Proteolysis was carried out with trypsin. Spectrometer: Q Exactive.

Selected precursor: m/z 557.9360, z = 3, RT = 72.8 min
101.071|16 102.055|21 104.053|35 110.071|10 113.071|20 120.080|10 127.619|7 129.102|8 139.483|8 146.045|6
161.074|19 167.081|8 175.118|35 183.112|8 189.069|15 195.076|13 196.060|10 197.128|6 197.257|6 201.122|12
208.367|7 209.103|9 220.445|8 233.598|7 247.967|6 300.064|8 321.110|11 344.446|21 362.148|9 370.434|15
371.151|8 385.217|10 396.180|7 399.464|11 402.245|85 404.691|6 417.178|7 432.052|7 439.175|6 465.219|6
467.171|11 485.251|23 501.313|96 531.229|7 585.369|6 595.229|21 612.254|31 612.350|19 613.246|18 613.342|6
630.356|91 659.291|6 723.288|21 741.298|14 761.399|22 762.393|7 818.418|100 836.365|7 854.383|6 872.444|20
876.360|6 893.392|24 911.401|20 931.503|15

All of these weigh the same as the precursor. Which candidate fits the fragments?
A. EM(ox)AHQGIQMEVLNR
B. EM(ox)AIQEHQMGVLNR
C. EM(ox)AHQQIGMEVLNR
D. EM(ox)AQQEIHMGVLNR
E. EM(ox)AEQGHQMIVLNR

Answer: C (EM(ox)AHQQIGMEVLNR). The counts of b and y ions that match are 7 for A, 3 for B, 12 for C, 3 for D and 3 for E.

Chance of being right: 98%
Fragment ions: 101.071 immonium Q | 102.055 a(1) | 104.053 immonium M | 110.071 immonium H | 161.074 internal GM-28 | 175.118 y(1) | 189.069 internal GM | 209.103 internal AH | 362.148 b(6)-18^2 | 371.151 b(6)^2 | 385.217 y(3)-17 | 402.245 y(3) | 417.178 internal GMEV | 465.219 internal AHQQ | 467.171 b(4)-18 | 501.313 y(4) | 595.229 b(5)-18 | 612.350 y(5)-18 | 613.246 b(5) | 630.356 y(5) | 723.288 b(6)-18 | 741.298 b(6) | 761.399 y(6) | 818.418 y(7) | 836.365 b(7)-18 | 854.383 b(7) | 893.392 b(8)-18 | 911.401 b(8) | 931.503 y(8)